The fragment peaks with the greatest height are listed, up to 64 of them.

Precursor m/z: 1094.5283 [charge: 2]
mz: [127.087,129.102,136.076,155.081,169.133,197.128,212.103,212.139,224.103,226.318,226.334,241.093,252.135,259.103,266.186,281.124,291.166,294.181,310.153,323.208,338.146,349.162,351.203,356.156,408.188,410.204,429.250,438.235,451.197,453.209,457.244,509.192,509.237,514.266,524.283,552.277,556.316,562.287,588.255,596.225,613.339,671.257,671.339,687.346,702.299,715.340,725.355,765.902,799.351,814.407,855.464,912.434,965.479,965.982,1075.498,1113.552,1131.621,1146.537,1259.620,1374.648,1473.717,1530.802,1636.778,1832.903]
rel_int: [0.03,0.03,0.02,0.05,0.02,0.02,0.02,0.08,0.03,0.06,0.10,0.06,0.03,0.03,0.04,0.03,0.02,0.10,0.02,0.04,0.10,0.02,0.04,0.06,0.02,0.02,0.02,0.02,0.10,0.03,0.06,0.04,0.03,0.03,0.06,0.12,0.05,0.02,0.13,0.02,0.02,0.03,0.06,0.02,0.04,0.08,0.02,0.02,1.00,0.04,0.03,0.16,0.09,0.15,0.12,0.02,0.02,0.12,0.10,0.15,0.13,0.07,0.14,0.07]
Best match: GGSGPPVYVDLAYIPNHC[Carbamidomethyl]SGK, 99%
Mods: carbamidomethylation on C18
Molecular formula: C97H146N26O30S
Error: +0.1 ppm
Cleavages seen: 15 of 20
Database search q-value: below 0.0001
Source protein: Microtubule-associated protein 1A (Map1a, P34926)
Order not fixed by the main ion series: G1-G4, S19-K21
Annotated peaks: {"127.087": "int(GP-CO)", "129.102": "y1-H2O", "136.076": "imm. Y", "155.081": "int(GP)", "169.133": "int(PV-CO)", "197.128": "int(PV)", "212.103": "int(PN)", "241.093": "b4-H2O", "252.135": "int(GPP)", "259.103": "b4", "291.166": "y3", "294.181": "int(PPV)", "338.146": "b5-H2O", "349.162": "int(PNH)", "351.203": "int(GPPV)", "356.156": "b5", "451.197": "y4", "453.209": "b6", "457.244": "int(PPVY)", "509.192": "int(PNHC[Carbamidomethyl])", "524.283": "a7", "552.277": "b7", "556.316": "int(PPVYV)", "588.255": "y5", "596.225": "int(PNHC[Carbamidomethyl]S)", "671.339": "int(PPVYVD)", "687.346": "a8", "702.299": "y6", "715.340": "b8", "799.351": "y7", "814.407": "b9", "912.434": "y8", "965.479": "y17++", "965.982": "y17++ iso1", "1075.498": "y9", "1113.552": "b12", "1146.537": "y10", "1259.620": "y11", "1374.648": "y12", "1473.717": "y13", "1636.778": "y14", "1832.903": "y16"}

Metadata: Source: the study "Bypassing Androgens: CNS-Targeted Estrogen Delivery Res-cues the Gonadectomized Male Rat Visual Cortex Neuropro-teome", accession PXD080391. The biological material was derived from Rattus norvegicus. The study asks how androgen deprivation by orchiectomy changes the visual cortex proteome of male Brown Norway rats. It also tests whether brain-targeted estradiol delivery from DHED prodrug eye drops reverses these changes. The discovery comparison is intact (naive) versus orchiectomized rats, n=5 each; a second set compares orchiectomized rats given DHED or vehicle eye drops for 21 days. Sample details: strain: Brown Norway; material: visual cortex; treatment: orchiectomy. Enzyme used for proteolysis: trypsin. Acquisition was done on Orbitrap Exploris 480.